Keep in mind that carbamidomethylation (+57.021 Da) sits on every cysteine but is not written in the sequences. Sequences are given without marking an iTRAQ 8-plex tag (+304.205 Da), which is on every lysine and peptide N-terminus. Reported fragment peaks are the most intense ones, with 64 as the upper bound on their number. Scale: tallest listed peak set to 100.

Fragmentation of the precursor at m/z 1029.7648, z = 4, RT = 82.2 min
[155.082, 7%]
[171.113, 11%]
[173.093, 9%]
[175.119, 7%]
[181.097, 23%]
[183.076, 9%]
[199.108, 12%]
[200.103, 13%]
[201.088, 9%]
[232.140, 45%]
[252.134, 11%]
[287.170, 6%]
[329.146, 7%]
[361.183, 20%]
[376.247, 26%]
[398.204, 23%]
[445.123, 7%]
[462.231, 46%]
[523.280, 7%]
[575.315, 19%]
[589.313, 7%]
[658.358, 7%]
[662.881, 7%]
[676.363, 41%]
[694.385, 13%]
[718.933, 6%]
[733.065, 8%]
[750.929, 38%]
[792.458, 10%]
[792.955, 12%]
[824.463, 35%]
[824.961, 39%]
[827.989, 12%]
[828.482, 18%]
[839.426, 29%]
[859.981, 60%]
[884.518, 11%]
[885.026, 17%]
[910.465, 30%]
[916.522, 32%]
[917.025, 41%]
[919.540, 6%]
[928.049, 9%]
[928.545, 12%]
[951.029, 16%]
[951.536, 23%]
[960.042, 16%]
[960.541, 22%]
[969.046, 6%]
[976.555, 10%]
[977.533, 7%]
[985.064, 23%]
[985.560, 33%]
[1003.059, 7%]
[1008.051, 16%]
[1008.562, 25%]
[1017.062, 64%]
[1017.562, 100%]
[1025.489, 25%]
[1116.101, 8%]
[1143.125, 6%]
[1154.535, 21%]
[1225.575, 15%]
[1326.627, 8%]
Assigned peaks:
* 175.12 = y1
* 232.14 = y2
* 361.18 = y3
* 181.10 = y3^2
* 462.23 = y4
* 575.32 = y5
* 676.36 = y6
* 839.43 = y7
* 910.47 = y8
* 1025.49 = y9
* 1154.54 = y10
* 1225.58 = y11
* 1326.63 = y12
* 376.25 = b1
* 523.28 = b2
* 589.31 = b8^2
* 694.39 = b10^2
* 750.93 = b11^2
* 824.46 = b12^2
* 859.98 = b13^2
* 916.52 = b14^2
* 960.04 = b15^2
* 1017.06 = b16^2
* 1116.10 = b18^2
* 658.36 = y6-H2O
* 828.48 = b6-CH4SO
* 951.03 = b15-H2O^2
* 951.54 = b15-NH3^2
* 1008.05 = b16-H2O^2
* 1143.13 = b19-NH3^2
* 155.08 = int(TA-H2O)
* 171.11 = int(PT-CO)
* 173.09 = int(TA)
* 183.08 = int(AE-H2O)
* 199.11 = int(PT)
* 200.10 = int(AQ)
* 201.09 = int(AE)
* 329.15 = int(QAE)
* 398.20 = int(PTAQ)
* 824.96 = b12^2 13C
* 917.03 = b14^2 13C
* 960.54 = b15^2 13C
* 1008.56 = b16-H2O^2 13C
* 1017.56 = b16^2 13C
Assignment: AM[+15.9949]AAINERPIIFALSNPTAQAECTAEDAYTLTEGR
Assignment confidence: high, 99%
Alternative assignments: none close
Modifications: oxidation on M2
Molecular formula: C169[13C]7H283N48[15N]O60S2
Precursor error: +1.3 ppm
Cleavages seen: 23 of 34
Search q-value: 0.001
Protein: Malic enzyme (Me2, A0A0G2K502)
Observed mass: 4115.030 Da
Stretches of unproven order: A3-R8, P9-I10, P17-T18, A19-C23

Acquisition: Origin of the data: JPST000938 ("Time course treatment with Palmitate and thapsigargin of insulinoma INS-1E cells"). The sample under study is from Rattus rattus. Conditions of this sample: material: INS-1E insulinoma cells; strain: INS-1E. The protease here was trypsin. Which instrument and fragmentation? LTQ Orbitrap Velos and HCD.